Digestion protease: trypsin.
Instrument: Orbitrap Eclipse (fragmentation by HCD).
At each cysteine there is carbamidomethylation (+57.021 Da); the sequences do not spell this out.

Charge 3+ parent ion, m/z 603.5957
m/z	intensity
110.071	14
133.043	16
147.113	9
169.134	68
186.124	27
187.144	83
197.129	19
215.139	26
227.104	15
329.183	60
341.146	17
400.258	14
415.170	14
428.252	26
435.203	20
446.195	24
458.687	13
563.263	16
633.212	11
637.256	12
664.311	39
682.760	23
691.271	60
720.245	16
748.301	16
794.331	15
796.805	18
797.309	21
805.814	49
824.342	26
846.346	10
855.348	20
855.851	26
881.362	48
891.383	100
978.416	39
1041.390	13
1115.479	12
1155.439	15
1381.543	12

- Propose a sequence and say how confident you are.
  TINVPENCGCTQCGAK
How sure: secure
Also possible: none close

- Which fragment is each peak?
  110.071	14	unknown
133.043	16	imm(C(cam))
147.113	9	y1
169.134	68	unknown
186.124	27	unknown
187.144	83	a2
197.129	19	b2-H2O
215.139	26	b2
227.104	15	internal PE
329.183	60	b3
341.146	17	internal PEN
400.258	14	a4
415.170	14	unknown
428.252	26	b4
435.203	20	y4
446.195	24	unknown
458.687	13	unknown
563.263	16	y5
633.212	11	unknown
637.256	12	unknown
664.311	39	y6
682.760	23	y12-NH3^2
691.271	60	y12^2
720.245	16	unknown
748.301	16	unknown
794.331	15	unknown
796.805	18	unknown
797.309	21	unknown
805.814	49	unknown
824.342	26	y7
846.346	10	unknown
855.348	20	unknown
855.851	26	unknown
881.362	48	y8
891.383	100	unknown
978.416	39	unknown
1041.390	13	y9
1115.479	12	unknown
1155.439	15	y10
1381.543	12	y12

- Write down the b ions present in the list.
  b2, b3 and b4.